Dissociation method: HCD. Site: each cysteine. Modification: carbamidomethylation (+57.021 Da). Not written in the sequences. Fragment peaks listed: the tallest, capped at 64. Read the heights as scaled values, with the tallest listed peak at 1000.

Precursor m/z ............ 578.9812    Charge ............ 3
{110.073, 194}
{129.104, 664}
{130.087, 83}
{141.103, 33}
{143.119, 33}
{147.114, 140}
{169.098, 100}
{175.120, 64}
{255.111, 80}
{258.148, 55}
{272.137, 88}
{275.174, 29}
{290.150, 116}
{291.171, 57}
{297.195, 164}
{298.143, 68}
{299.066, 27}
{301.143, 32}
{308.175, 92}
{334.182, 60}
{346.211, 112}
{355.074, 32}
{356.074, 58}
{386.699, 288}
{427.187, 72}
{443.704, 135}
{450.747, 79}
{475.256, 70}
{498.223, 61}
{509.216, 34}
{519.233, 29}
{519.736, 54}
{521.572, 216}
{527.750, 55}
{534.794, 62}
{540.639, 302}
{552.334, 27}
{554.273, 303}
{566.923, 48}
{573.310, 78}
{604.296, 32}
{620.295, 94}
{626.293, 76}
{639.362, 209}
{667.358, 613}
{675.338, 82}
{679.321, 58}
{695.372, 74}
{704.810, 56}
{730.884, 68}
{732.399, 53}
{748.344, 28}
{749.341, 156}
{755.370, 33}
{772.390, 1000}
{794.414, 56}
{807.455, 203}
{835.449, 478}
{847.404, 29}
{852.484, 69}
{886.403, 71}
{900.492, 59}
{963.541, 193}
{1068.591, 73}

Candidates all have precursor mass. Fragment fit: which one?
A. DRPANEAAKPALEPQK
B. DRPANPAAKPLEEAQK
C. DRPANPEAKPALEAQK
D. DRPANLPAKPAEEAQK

D, peptide DRPANLPAKPAEEAQK.

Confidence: 99%
Ions assigned: 129.104 [y(1)-H2O], 130.087 [y(1)-NH3], 141.103 [internal-PA-CO], 147.114 [y(1)], 169.098 [internal-PA], 255.111 [b(2)-NH3], 258.148 [y(2)-NH3], 272.137 [b(2)], 275.174 [y(2)], 297.195 [internal-PAK], 298.143 [internal-PAE], 334.182 [b(6)²⁺], 346.211 [y(3)], 386.699 [y(7)²⁺], 427.187 [internal-PAEE], 450.747 [y(8)²⁺], 475.256 [y(4)], 498.223 [internal-PAEEA], 534.794 [y(10)²⁺], 540.639 [y(15)³⁺], 554.273 [b(5)], 573.310 [precursor-NH3³⁺], 604.296 [y(5)], 639.362 [a(6)], 667.358 [b(6)], 675.338 [y(6)], 695.372 [b(13)²⁺], 730.884 [b(14)²⁺], 732.399 [y(14)²⁺], 755.370 [y(7)-NH3], 772.390 [y(7)], 807.455 [a(8)], 835.449 [b(8)], 900.492 [y(8)], 963.541 [b(9)]